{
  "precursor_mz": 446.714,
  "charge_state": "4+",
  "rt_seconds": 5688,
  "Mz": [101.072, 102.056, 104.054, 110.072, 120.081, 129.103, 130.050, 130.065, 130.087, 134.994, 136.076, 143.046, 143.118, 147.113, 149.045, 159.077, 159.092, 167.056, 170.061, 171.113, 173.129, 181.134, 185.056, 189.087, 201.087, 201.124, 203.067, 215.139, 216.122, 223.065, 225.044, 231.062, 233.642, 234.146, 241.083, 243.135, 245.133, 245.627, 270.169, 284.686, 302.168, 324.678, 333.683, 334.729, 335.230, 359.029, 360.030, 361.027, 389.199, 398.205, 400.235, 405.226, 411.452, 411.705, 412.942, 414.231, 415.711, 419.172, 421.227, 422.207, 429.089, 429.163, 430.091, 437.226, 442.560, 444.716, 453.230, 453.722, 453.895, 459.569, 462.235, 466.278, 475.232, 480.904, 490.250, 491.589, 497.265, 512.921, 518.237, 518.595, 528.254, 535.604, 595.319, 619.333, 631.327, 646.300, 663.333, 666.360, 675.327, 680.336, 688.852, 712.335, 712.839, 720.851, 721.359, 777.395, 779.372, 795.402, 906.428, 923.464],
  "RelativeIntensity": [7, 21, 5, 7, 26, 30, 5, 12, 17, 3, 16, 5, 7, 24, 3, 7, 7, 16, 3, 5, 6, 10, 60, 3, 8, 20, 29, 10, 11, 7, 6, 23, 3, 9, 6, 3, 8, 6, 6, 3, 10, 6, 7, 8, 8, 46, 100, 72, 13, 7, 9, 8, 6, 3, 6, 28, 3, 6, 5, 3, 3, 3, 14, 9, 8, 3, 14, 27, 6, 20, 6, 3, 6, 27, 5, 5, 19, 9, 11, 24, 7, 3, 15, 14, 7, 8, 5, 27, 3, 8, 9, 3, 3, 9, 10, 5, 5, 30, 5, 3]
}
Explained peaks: Q immonium = 101.072; E immonium = 102.056; M immonium = 104.054; y1-H2O = 129.103; y1-NH3 = 130.087; Y immonium = 136.076; y1 = 147.113; a2 = 203.067; b2 = 231.062; y3^2 = 233.642; y5-H2O^2 = 324.678; y5^2 = 333.683; y6-H2O^2 = 389.199; y6^2 = 398.205; internal DRM(ox) = 419.172; y10^3 = 442.560; y7-H2O^2 = 453.230; y7-NH3^2 = 453.722; y7^2 = 462.235; y3 = 466.278; y11^3 = 480.904; internal DRM(ox)V = 518.237; y12^3 = 518.595; y4 = 595.319; y10^2 = 663.333; y5 = 666.360; y11-CH4SO^2 = 688.852; y11-NH3^2 = 712.335; y11-NH3^2+i = 712.839; y11^2 = 720.851; y11^2+i = 721.359; y12^2 = 777.395; y6 = 795.402; y7-NH3 = 906.428; y7 = 923.464
Assignment: DDIDRM(ox)VQEAERYK
Confidence: 99%
Modified residues: oxidation on M6 | Theoretical neutral mass: 1782.8207 Da | Backbone bonds with an ion: 9 of 13 | Source protein: Heat shock-related 70 kDa protein 2 (HSPA2, P54652) | Location: 516-529 | Measured neutral mass: 1782.827 Da | Stretches of unproven order: R5-V7, R12-Y13

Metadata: The sample was taken from Homo sapiens. Conditions of this sample: material: colorectal tissue, microdissected cells (FFPE); clinical group: normal mucosa. The sample was digested using trypsin. Fragmentation technique: HCD.